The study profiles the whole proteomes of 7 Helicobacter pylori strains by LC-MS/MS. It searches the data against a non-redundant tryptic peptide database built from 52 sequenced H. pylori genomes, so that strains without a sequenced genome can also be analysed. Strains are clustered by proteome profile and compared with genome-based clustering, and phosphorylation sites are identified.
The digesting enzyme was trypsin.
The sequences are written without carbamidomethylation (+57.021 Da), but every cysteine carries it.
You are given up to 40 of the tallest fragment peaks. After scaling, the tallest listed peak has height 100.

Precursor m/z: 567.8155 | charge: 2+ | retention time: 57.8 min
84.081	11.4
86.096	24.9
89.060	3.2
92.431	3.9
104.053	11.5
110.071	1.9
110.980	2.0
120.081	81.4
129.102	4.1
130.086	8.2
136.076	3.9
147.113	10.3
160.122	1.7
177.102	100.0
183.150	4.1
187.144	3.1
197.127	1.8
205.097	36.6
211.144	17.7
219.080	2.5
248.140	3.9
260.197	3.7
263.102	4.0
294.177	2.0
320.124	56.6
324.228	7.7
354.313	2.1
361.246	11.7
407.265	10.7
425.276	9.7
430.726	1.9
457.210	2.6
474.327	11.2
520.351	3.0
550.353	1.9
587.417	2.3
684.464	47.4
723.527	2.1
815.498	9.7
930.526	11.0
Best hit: GFDMPLLTLK (99%)
Monoisotopic mass: 1133.6155 Da
Precursor error: +0.9 ppm
Explained intensity: 90%
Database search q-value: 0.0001
Stretches of unproven order: G1-F2
Ions assigned: 84.081 immonium K-NH3, 86.096 immonium L/I, 104.053 immonium M, 120.081 immonium F, 129.102 y1-H2O, 130.086 y1-NH3, 147.113 y1, 177.102 a2, 183.150 int(PL-CO), 205.097 b2, 211.144 int(PL), 260.197 y2, 263.102 int(FD), 320.124 b3, 324.228 int(PLL), 361.246 y3, 425.276 int(PLLT), 457.210 int(DMPL), 474.327 y4, 587.417 y5, 684.464 y6, 815.498 y7, 930.526 y8